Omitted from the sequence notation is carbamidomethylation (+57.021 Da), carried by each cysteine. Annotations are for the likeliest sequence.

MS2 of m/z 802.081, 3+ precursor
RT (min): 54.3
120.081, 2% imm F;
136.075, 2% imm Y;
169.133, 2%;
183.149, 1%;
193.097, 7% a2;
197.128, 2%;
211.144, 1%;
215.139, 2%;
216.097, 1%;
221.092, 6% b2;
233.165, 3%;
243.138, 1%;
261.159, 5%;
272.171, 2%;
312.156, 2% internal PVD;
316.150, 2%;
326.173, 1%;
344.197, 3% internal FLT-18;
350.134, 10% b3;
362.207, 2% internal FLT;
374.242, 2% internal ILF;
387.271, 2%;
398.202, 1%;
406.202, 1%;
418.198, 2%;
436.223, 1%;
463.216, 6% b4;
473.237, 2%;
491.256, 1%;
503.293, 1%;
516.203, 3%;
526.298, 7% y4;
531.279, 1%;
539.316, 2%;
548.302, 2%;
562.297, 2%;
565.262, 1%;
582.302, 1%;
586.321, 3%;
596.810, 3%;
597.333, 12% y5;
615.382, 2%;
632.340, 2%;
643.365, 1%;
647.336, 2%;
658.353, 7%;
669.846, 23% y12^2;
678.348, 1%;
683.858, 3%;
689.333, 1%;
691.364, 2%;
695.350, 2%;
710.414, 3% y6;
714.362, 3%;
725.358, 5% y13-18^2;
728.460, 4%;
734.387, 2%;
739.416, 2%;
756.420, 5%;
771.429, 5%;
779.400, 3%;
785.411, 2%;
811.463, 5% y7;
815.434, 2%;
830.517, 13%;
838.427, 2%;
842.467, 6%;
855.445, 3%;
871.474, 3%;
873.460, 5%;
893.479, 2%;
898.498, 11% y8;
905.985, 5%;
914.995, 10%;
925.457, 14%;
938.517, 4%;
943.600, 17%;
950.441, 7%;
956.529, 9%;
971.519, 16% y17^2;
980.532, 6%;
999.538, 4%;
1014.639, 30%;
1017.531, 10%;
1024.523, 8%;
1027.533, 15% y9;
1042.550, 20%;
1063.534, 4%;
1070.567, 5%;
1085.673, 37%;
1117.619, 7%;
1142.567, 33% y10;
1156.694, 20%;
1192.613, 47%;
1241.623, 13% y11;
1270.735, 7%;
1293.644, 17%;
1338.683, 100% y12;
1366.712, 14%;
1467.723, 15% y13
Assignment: GYEILFLTEPVDESTIAHLEK - almost certain
Formula: C110H170N24O36 | Matched intensity: 40% | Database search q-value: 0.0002 | Source protein: Heat shock protein 90 (PPAR00522_LOCUS21961, A0A7S0YTP6) | Position in protein: 424-444 | Measured neutral mass: 2403.221 Da
Likely interfering peptide: AETFLAEALGLSEPR [z=2] - 272.171 (y2), 658.353 (y6), 771.429 (y7), 842.467 (y8), 1042.550 (y10)

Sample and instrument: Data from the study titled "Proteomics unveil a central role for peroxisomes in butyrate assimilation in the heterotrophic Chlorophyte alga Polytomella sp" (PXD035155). In terms of species, the sample is from Polytomella sp. SAG 198.80. The sample: strain: SAG 198.80; material: cells; medium: HAP medium with acetate (1 gC/L); time: exponential growth phase. The proteins were cleaved with trypsin. Which instrument? Q Exactive HF.